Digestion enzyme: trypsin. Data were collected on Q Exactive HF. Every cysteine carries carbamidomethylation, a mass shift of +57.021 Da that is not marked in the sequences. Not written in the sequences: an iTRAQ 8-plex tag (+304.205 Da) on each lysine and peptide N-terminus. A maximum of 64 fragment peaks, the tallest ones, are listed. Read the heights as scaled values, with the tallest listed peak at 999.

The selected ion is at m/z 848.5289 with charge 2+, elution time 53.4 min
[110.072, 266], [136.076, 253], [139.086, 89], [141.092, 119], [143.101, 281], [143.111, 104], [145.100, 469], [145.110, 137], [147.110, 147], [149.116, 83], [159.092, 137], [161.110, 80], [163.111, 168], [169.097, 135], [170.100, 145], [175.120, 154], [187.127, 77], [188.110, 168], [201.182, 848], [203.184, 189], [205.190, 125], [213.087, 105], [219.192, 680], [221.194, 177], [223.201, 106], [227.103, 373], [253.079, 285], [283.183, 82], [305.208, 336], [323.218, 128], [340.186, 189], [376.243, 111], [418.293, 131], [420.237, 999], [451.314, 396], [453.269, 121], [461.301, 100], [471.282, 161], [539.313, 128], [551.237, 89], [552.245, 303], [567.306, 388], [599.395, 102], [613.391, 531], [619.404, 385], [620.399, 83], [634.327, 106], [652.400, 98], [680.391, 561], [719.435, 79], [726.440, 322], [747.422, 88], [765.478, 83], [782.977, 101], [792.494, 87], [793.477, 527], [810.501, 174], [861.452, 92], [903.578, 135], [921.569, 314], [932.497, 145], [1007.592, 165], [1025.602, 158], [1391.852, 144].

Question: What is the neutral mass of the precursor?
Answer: 1695.043 Da; that is (m/z − 1.00728) times 2.

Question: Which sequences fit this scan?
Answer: DFLLKPEIL
Assignment confidence: very high

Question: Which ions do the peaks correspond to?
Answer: 471.282 y4, 903.578 y5 +K, 420.237 b1 +D, 567.306 b2 +F, 680.391 b3 +L, 793.477 b4 +L, 613.391 b5^2+ +K, 726.440 b7^2+ +PE, 782.977 b8^2+ +I, 453.269 y4-18, 539.313 a2, 652.400 a3, 765.478 a4, 340.186 int. PEI

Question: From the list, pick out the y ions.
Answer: y4 and y5.

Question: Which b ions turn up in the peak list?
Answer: b1, b2, b3, b4, b5, b7 and b8.